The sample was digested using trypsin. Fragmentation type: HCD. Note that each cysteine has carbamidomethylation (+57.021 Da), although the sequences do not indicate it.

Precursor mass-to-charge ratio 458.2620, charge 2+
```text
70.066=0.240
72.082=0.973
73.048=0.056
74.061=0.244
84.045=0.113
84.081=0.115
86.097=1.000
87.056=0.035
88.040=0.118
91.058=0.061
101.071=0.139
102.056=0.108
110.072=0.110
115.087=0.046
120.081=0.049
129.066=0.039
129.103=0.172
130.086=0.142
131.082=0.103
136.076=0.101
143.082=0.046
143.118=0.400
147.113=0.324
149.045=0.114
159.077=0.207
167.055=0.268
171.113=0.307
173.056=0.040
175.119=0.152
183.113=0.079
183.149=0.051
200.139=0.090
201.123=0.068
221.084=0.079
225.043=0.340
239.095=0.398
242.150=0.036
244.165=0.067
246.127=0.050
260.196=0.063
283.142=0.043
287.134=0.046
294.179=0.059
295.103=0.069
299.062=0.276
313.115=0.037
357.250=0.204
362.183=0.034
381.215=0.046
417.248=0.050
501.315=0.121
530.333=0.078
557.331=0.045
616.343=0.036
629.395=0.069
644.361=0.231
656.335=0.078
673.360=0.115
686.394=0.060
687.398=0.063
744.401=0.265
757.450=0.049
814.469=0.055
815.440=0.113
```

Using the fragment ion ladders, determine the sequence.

Charge 2+ and m/z 458.2620 put the neutral mass of the precursor at 914.509 Da.

y ladder (C-terminus first), start = water + proton (19.018):
y1 147.113: +128.095 = K
y2 260.196: +113.083 = L/I
y3 357.250: +97.054 = P
y5 557.331: +200.081 = a gap, perhaps A + E
y6 644.361: +87.030 = S
y7 757.450: +113.089 = L/I
y8 814.469: +57.019 = G
Taking the last y ion from MH+ leaves 101.05 = T

Putting the steps together: TGLS<gap 200.081>PLK. This is not a full sequence. Mass does not tell L from I, so L stands for either.

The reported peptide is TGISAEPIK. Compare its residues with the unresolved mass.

The gap of 200.081 is AE, calculated 200.080.
Peptide mass: 914.507 Da (calculated).

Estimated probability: 99%
Peaks accounted for: 70.066 [imm(P)]; 74.061 [a1]; 84.045 [imm(E-H2O)]; 84.081 [imm(K-NH3)]; 86.097 [imm(L/I)]; 102.056 [imm(E)]; 129.103 [y1-H2O]; 130.086 [y1-NH3]; 131.082 [a2]; 147.113 [y1]; 159.077 [b2]; 244.165 [a3]; 260.196 [y2]; 357.250 [y3]; 557.331 [y5]; 644.361 [y6]; 757.450 [y7]; 814.469 [y8]